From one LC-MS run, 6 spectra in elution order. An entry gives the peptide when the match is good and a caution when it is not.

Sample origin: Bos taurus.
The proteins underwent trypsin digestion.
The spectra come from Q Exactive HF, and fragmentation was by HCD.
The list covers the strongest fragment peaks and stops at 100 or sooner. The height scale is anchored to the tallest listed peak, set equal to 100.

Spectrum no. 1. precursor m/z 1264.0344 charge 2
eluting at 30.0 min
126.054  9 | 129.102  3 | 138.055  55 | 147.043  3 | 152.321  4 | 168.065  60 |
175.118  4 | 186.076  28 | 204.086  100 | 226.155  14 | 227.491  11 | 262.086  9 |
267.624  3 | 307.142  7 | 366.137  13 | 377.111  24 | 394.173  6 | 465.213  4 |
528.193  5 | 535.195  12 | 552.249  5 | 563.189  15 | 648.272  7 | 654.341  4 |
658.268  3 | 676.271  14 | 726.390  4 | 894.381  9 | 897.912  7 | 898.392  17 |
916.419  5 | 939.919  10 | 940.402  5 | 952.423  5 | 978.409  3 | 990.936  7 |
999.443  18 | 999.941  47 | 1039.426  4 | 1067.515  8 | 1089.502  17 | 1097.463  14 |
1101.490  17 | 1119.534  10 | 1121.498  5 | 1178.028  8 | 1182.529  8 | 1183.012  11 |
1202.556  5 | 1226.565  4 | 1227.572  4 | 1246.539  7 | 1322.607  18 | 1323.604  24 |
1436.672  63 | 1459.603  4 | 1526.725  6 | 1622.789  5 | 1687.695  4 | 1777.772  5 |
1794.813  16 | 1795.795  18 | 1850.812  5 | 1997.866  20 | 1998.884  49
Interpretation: TC(cam)DWLPKPN(HexNAc2Hex2)MSASC(cam)K as its M+2 isotope (strong, 90%)
Mods: carbamidomethylation on C2, an N-glycan of composition HexNAc2Hex2 on N9 and carbamidomethylation on C14 | Matched intensity: 60% | Backbone bonds with an ion: 9 of 14 | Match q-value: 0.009 | Observed mass: 2526.054 Da (M+2 peak)
Peak labels: 129.10 (y1-H2O) | 138.06 (HexNAc fragment oxonium) | 168.07 (HexNAc-2H2O oxonium) | 186.08 (HexNAc-H2O oxonium) | 204.09 (HexNAc oxonium) | 226.16 (internal PK) | 262.09 (b2) | 307.14 (y2) | 366.14 (HexHexNAc oxonium) | 377.11 (b3) | 394.17 (y3) | 465.21 (y4) | 528.19 (Hex2HexNAc oxonium) | 535.20 (a4) | 552.25 (y5) | 563.19 (b4) | 658.27 (b5-H2O) | 676.27 (b5) | 894.38 (y8) | 897.91 (Y0^2+) | 999.44 (Y1^2+) | 999.94 (Y1^2+ iso1) | 1119.53 (y10) | 1794.81 (Y0) | 1997.87 (Y1) | 1998.88 (Y1 iso1)

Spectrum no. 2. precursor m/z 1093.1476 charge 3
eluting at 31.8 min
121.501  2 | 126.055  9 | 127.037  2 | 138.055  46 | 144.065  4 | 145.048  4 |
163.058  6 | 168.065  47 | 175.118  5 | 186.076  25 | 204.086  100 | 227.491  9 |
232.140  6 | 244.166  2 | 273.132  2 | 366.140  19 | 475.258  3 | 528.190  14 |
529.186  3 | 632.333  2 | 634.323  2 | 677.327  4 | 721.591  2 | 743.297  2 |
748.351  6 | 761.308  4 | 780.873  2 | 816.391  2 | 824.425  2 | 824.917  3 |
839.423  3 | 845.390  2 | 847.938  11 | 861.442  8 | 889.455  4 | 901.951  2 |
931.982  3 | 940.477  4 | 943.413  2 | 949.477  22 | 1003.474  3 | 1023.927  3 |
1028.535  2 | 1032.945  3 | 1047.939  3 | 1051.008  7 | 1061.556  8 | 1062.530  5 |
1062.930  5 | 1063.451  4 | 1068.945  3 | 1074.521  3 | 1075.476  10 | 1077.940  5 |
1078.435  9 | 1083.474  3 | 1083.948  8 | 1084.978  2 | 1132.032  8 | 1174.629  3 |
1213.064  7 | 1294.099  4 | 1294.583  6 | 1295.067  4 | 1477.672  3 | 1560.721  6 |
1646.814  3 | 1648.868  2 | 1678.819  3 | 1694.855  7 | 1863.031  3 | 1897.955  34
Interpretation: SGVYN(HexNAc3Hex6)ISIIASDKDGR as its M+1 isotope (strong, 90%)
Mods: an N-glycan of composition HexNAc3Hex6 on N5 | Matched intensity: 69% | Backbone bonds with an ion: 8 of 15 | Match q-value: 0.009 | Observed mass: 3276.421 Da (M+1 peak)
Peak labels: 138.06 (HexNAc fragment oxonium) | 144.07 (HexNAc fragment oxonium) | 168.07 (HexNAc-2H2O oxonium) | 175.12 (y1) | 186.08 (HexNAc-H2O oxonium) | 204.09 (HexNAc oxonium) | 232.14 (y2) | 366.14 (HexHexNAc oxonium) | 475.26 (y4) | 528.19 (Hex2HexNAc oxonium) | 634.32 (b6) | 677.33 (y6) | 748.35 (y7) | 847.94 (Y0^2+) | 861.44 (y8) | 949.48 (Y1^2+) | 1051.01 (Y2^2+) | 1061.56 (y10) | 1132.03 (Y3^2+) | 1174.63 (y11) | 1213.06 (Y4^2+) | 1294.10 (Y5^2+) | 1694.86 (Y0) | 1897.96 (Y1)

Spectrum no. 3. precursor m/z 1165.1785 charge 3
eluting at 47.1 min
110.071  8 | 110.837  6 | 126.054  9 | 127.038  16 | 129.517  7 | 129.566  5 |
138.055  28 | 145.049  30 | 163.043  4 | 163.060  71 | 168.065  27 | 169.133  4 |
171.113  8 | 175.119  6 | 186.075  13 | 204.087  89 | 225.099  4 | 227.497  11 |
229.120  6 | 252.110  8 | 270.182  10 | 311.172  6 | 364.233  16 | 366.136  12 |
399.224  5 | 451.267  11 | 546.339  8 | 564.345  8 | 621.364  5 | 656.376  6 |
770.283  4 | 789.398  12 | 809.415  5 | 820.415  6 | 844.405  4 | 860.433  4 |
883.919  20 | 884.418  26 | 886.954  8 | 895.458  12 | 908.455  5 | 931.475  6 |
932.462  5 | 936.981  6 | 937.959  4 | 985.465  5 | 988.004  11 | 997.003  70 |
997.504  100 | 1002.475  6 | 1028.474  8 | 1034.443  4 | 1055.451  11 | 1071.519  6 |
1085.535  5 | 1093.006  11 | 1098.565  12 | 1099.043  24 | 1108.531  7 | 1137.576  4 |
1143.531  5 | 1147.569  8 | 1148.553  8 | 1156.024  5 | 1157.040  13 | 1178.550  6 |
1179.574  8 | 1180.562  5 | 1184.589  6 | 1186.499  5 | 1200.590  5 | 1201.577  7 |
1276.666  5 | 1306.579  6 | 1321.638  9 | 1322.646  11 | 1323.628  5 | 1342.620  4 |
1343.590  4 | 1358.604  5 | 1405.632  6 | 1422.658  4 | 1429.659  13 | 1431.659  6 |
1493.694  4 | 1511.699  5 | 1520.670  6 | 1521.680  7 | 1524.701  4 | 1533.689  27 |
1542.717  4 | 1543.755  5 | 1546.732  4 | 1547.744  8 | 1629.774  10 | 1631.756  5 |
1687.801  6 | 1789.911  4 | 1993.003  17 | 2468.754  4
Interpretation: LLHSLGGDDYLGLFN(HexNAc2Hex8)R as its M+1 isotope (strong, 90%)
Mods: an N-glycan of composition HexNAc2Hex8 on N15 | Matched intensity: 45% | Backbone bonds with an ion: 9 of 15 | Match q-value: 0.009 | Observed mass: 3492.514 Da (M+1 peak)
Peak labels: 110.07 (H immonium) | 138.06 (HexNAc fragment oxonium) | 168.07 (HexNAc-2H2O oxonium) | 171.11 (internal LG) | 175.12 (y1) | 186.08 (HexNAc-H2O oxonium) | 204.09 (HexNAc oxonium) | 225.10 (internal HS) | 364.23 (b3) | 366.14 (HexHexNAc oxonium) | 451.27 (b4) | 546.34 (b5-H2O) | 564.35 (b5) | 621.36 (b6) | 895.46 (Y0^2+) | 908.46 (b9) | 997.00 (Y1^2+) | 997.50 (y8) | 1071.52 (b10) | 1098.57 (Y2^2+) | 1179.57 (Y3^2+) | 1184.59 (b11) | 1321.64 (y12-H2O) | 1322.65 (y12-NH3) | 1546.73 (y14-NH3) | 1547.74 (y14-NH3 iso1) | 1789.91 (Y0) | 1993.00 (Y1)

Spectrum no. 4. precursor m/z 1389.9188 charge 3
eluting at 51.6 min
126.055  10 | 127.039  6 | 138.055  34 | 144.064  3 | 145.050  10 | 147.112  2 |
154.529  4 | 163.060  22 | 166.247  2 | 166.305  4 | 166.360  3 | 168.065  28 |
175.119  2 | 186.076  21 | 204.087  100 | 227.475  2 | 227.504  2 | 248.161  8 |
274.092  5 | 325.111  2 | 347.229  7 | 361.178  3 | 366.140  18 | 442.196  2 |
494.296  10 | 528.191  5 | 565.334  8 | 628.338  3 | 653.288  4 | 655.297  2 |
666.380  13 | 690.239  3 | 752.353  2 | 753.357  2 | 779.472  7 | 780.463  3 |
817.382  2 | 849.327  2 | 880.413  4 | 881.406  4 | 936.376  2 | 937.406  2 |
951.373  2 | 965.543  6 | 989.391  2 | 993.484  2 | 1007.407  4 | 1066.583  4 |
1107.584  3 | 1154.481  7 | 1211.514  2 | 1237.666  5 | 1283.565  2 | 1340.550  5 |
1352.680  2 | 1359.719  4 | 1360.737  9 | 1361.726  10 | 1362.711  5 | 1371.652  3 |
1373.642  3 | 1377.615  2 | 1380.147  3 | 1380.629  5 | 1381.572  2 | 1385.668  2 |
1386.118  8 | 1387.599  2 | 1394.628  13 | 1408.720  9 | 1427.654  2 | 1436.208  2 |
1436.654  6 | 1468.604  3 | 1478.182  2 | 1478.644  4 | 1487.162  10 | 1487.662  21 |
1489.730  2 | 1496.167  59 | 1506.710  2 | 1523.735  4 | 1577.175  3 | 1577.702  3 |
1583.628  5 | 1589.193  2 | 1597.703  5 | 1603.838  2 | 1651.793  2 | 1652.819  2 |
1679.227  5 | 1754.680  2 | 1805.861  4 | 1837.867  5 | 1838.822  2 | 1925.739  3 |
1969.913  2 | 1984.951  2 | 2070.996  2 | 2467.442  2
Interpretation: HSNGSYSAFGEQDGNGNTWLTAFVTK plus an N-glycan near 1378 Da; its composition is open, taking the precursor as the M+1 isotope peak (strong, 90%)
Observed mass: 4166.735 Da
Peak labels: 138.06 (HexNAc fragment oxonium) | 144.06 (HexNAc fragment oxonium) | 147.11 (y1) | 168.07 (HexNAc-2H2O oxonium) | 186.08 (HexNAc-H2O oxonium) | 204.09 (HexNAc oxonium) | 248.16 (y2) | 347.23 (y3) | 366.14 (HexHexNAc oxonium) | 494.30 (y4) | 528.19 (Hex2HexNAc oxonium) | 565.33 (y5) | 666.38 (y6) | 779.47 (y7) | 817.38 (y23^3+) | 965.54 (y8) | 1066.58 (y9) | 1237.67 (y11) | 1394.63 (Y0^2+) | 1408.72 (y13) | 1496.17 (Y1^2+) | 1506.71 (y14-NH3) | 1523.74 (y14) | 1597.70 (Y2^2+) | 1651.79 (y15) | 1837.87 (y17) | 1984.95 (y18)

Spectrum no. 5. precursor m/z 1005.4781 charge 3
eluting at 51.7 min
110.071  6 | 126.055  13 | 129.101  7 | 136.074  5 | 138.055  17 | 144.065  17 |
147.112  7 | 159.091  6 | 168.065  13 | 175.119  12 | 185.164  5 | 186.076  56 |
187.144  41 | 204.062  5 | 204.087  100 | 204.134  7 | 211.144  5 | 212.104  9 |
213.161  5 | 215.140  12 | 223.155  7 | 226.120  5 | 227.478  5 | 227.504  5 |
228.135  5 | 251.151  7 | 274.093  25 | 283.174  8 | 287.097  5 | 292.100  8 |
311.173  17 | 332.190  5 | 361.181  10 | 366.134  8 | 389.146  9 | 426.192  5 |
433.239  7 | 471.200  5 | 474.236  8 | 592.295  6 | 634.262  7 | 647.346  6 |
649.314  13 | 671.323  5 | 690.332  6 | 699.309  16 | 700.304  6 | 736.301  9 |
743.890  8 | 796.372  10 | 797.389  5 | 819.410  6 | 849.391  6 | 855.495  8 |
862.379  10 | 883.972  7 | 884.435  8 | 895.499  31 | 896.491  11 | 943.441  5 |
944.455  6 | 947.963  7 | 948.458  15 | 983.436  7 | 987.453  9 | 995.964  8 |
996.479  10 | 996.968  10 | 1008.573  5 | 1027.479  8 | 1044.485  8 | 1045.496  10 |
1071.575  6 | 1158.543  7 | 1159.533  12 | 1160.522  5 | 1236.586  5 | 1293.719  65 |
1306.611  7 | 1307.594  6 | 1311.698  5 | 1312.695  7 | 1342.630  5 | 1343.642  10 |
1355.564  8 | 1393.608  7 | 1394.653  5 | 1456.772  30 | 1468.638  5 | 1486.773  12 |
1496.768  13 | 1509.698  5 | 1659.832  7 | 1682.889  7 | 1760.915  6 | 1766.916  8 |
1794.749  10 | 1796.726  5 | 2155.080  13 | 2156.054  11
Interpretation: unknown
Observed mass: 3013.412 Da

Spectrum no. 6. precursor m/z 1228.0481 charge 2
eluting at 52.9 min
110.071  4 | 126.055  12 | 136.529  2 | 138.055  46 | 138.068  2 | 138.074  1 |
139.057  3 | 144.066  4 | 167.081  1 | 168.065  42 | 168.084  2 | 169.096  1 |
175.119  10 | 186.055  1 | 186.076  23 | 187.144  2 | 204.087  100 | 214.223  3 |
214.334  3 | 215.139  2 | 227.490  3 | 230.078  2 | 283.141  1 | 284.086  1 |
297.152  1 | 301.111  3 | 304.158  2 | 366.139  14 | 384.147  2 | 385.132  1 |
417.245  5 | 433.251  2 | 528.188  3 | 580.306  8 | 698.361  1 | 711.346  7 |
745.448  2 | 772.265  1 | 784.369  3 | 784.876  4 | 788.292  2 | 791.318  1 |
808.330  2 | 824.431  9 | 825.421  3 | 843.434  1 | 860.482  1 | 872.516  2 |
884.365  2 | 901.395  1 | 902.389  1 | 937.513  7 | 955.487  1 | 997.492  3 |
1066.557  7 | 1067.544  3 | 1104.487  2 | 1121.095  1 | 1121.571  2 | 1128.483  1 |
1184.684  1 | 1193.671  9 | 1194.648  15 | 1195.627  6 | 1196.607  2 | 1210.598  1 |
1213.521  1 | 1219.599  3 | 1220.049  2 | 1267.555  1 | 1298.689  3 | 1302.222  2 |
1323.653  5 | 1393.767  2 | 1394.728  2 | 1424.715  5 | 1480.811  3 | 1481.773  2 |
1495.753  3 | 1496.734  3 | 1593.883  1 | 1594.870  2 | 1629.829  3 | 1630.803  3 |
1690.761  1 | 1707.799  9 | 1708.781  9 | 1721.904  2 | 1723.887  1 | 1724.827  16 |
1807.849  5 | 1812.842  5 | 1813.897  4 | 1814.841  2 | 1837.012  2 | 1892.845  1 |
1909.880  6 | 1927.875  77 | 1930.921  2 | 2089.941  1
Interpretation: DN(HexNAc2Hex2)ATEQEILMYLER (strong, 90%)
Mods: an N-glycan of composition HexNAc2Hex2 on N2 | Matched intensity: 68% | Backbone bonds with an ion: 11 of 13 | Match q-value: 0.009 | Observed mass: 2454.082 Da
Peak labels: 138.06 (HexNAc fragment oxonium) | 139.06 (HexNAc fragment oxonium iso1) | 144.07 (HexNAc fragment oxonium) | 168.07 (HexNAc-2H2O oxonium) | 175.12 (y1) | 186.08 (HexNAc-H2O oxonium) | 204.09 (HexNAc oxonium) | 230.08 (b2) | 284.09 (b3-NH3) | 301.11 (b3) | 304.16 (y2) | 366.14 (HexHexNAc oxonium) | 384.15 (b4-H2O) | 385.13 (b4-NH3) | 417.25 (y3) | 528.19 (Hex2HexNAc oxonium) | 580.31 (y4) | 711.35 (y5) | 788.29 (b7) | 824.43 (y6) | 884.37 (b8-NH3) | 901.40 (b8) | 937.51 (y7) | 1066.56 (y8) | 1128.48 (b10-NH3) | 1323.65 (y10) | 1424.72 (y11) | 1495.75 (y12) | 1724.83 (Y0) | 1927.88 (Y1)